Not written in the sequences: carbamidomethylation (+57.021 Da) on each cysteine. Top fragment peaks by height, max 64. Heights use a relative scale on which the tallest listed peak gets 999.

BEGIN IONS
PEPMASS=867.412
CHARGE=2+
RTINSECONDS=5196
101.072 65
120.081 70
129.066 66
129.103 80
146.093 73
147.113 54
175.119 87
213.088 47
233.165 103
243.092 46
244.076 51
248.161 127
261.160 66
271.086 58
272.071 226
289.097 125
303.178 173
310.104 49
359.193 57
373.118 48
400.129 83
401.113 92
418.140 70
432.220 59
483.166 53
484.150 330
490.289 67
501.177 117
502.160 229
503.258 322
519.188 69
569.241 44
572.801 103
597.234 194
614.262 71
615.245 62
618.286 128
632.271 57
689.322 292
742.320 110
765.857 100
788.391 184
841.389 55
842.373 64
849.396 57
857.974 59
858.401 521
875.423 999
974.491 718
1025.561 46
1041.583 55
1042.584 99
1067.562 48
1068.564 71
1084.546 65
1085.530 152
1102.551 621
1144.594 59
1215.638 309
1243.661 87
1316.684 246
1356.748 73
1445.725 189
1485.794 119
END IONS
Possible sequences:
* QCQ(deam)TLQVSVADAEQR: very high
Modified residues: deamidation on Q3 | Chemical formula: C69H116N22O28S | Theoretical neutral mass: 1732.8050 Da | Bond coverage: 13 of 14 | Protein match: Keratin, type II cytoskeletal 4 (KRT4, P19013) | Location: 375-389 | Taxon: Homo sapiens | Order taken from the database: Q1-C2
Assignments: {"175.119": "y1", "303.178": "y2", "432.220": "y3", "503.258": "y4", "618.286": "y5", "689.322": "y6", "788.391": "y7", "875.423": "y8", "974.491": "y9", "1102.551": "y10", "1215.638": "y11", "1316.684": "y12", "1445.725": "y13", "289.097": "b2", "418.140": "b3", "519.188": "b4", "632.271": "b5", "1084.546": "y10-H2O", "1085.530": "y10-NH3", "271.086": "b2-H2O", "272.071": "b2-NH3", "400.129": "b3-H2O", "401.113": "b3-NH3", "501.177": "b4-H2O", "502.160": "b4-NH3", "614.262": "b5-H2O", "615.245": "b5-NH3", "742.320": "b6-H2O", "841.389": "b7-H2O", "842.373": "b7-NH3", "101.072": "a1", "858.401": "prec-H2O 2+"}

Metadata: The specimen is from Homo sapiens. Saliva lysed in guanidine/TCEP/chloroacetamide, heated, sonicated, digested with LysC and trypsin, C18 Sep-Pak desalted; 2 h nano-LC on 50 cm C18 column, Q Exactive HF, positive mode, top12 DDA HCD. Recorded for this sample: material: stimulated saliva; extract: LysC and trypsin digest; method: nano-LC C18 reversed phase, Q Exactive HF, top12 DDA HCD. enzyme=trypsin. Fragmentation type: HCD.